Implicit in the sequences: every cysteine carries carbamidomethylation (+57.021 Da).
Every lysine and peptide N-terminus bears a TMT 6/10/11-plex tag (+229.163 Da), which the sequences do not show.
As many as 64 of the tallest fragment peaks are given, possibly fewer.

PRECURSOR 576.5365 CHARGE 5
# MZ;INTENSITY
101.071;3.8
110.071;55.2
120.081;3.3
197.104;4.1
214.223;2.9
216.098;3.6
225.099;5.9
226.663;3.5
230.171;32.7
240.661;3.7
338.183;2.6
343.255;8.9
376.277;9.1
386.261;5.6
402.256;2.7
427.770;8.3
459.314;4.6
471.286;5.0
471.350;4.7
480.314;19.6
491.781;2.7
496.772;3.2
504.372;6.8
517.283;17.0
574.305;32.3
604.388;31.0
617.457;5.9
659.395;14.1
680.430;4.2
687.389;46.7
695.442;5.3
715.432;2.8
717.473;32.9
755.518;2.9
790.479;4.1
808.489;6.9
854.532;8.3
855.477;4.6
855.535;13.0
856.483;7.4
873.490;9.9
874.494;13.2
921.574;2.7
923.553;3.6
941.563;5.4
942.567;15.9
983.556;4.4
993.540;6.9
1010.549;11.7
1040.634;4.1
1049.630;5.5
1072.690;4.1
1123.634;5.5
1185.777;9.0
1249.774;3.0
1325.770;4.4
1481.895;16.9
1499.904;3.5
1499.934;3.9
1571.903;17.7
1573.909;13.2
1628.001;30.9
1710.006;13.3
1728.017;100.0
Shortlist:
1) LHISQLQHENSILKGAQM[+15.9949]K: 0.90
Modified residues: oxidation on M18
Theoretical neutral mass: 2877.6467 Da
Fragment ions: 110.071 -> imm. H | 230.171 -> tag ion | 480.314 -> b2 | 376.277 -> y1 | 1185.777 -> y7-CH4SO | 343.255 -> b1 | 808.489 -> b5 | 1049.630 -> b7 | 459.314 -> y2-CH4SO | 680.430 -> b4 | 1072.690 -> y6-CH4SO | 790.479 -> b5-H2O | 1499.934 -> y10-CH4SO | 101.071 -> imm. Q | 240.661 -> b2++ | 1249.774 -> y7 | 715.432 -> y5-CH4SO | 921.574 -> b6

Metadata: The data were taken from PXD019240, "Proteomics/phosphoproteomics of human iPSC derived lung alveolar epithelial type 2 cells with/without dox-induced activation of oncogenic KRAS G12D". The biological material was derived from Homo sapiens. Proteins were digested with trypsin. Acquired on Q Exactive HF-X. The software merged each recognised isotope cluster into one peak at charge 1.